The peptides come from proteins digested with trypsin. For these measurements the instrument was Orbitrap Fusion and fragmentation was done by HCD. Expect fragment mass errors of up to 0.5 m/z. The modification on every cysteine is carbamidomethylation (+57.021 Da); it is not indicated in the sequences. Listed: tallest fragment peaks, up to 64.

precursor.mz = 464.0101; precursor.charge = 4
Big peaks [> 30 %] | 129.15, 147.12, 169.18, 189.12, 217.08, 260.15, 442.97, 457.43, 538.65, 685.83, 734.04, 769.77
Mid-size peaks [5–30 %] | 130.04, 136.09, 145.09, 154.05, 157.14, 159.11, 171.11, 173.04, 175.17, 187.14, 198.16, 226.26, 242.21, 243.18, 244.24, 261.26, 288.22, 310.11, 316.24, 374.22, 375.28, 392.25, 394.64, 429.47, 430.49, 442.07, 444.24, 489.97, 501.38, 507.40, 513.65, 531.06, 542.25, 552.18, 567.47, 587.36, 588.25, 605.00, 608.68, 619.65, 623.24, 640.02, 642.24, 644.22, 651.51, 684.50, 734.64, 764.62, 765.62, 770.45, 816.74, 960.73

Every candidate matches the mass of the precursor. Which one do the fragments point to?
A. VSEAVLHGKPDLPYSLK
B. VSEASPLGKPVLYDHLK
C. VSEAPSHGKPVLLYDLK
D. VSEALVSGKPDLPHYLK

VSEAPSHGKPVLLYDLK, listed as C. Totals of matched b and y ions: 11 for A, 14 for B, 16 for C and 11 for D.

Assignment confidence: 0.99
Peak identities:
y1-18: 129.15
immonium Y: 136.09
y1: 147.12
b2-18: 169.18
b2: 187.14
y2: 260.15
a3: 288.22
b3: 316.24
y12(3+): 457.43
y13(3+): 489.97
y14(3+): 513.65
y4: 538.65
y11(2+): 642.24
y5: 651.51
y12(2+): 685.83
y13(2+): 734.04
y6: 764.62
y6 13C: 765.62
y14(2+): 769.77
y8: 960.73